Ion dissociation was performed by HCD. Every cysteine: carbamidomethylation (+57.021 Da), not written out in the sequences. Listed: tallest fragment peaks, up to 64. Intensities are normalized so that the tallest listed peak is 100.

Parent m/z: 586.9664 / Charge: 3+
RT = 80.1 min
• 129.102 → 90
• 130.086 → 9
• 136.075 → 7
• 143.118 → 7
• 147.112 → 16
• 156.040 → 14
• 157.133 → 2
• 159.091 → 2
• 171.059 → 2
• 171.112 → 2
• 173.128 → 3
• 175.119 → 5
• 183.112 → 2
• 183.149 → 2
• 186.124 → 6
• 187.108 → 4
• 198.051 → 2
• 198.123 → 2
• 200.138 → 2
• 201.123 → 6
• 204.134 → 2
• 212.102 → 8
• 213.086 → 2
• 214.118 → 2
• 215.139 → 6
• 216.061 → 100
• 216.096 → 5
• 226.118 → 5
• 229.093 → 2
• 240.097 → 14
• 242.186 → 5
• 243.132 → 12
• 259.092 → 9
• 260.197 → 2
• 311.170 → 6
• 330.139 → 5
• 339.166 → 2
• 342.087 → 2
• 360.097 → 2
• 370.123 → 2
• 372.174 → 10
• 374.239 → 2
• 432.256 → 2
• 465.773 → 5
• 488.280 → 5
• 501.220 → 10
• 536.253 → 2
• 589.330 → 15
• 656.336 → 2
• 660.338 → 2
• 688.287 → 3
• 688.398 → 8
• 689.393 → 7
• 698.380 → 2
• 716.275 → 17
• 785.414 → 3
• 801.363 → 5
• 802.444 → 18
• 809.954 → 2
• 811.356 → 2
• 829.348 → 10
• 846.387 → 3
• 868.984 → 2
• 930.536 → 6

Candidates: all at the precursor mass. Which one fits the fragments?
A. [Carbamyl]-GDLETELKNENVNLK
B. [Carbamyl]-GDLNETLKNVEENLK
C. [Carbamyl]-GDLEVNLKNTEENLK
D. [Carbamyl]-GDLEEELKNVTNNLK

D. Per candidate, the matched b and y ions number 6 for A, 4 for B, 4 for C and 13 for D.

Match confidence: confident
Explained peaks: b2 216.061; y1-H2O 129.102; y7 802.444; b6 716.275; y1 147.112; y5 589.330; LE internal 243.132; LEEE internal 501.220; b7 829.348; LEE internal 372.174; EE internal 259.092; y1-NH3 130.086; y6 688.398; VT internal 201.123; y8 930.536; LE-CO internal 215.139; NV-CO internal 186.124; TNN internal 330.139; TN internal 216.096; y4 488.280; y2-H2O 242.186; y8(2+) 465.773; a7 801.363; VT-CO internal 173.128; y7-NH3 785.414; y3 374.239; b7-H2O 811.356; y2 260.197; b9(2+) 536.253; VT-H2O internal 183.112; NV internal 214.118; b2-H2O 198.051; NN internal 229.093